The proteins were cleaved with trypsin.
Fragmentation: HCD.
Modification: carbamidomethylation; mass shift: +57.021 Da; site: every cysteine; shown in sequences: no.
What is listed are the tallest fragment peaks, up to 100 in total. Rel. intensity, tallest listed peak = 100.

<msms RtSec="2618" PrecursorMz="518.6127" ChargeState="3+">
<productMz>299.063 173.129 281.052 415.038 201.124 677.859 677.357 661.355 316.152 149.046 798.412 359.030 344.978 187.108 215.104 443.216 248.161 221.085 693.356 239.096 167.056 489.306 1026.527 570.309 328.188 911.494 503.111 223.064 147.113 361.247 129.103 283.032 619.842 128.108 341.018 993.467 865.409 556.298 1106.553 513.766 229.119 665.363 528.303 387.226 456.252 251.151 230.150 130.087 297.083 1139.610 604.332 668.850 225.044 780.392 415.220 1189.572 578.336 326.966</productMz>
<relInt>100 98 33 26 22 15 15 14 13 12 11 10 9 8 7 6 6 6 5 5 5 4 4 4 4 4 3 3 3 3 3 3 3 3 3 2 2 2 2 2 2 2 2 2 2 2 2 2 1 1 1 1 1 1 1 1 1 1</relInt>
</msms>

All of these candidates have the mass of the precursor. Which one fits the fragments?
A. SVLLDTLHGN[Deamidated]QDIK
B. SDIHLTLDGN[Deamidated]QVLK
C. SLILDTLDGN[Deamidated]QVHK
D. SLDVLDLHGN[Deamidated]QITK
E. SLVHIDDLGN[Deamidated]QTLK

D. Matched b and y ions per candidate: 5 for A, 3 for B, 3 for C, 19 for D and 9 for E.

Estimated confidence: highly likely
Fragment ions: {"y1": 147.11, "y2": 248.16, "y3": 361.25, "y4": 489.31, "y5": 604.33, "y6": 661.36, "y7": 798.41, "y8": 911.49, "y8^2+": 456.25, "y9": 1026.53, "y9^2+": 513.77, "y10": 1139.61, "y10^2+": 570.31, "y11^2+": 619.84, "y12^2+": 677.36, "b2": 201.12, "b3": 316.15, "b4": 415.22, "b5": 528.30, "y1-H2O": 129.10, "y1-NH3": 130.09, "y2-H2O": 230.15, "a2": 173.13, "a4": 387.23, "int(DV-CO)": 187.11, "int(DV)": 215.10, "int(LD)": 229.12, "int(LH)": 251.15, "int(LDV)": 328.19, "int(DVLD)": 443.22, "y12^2+ isotope": 677.86}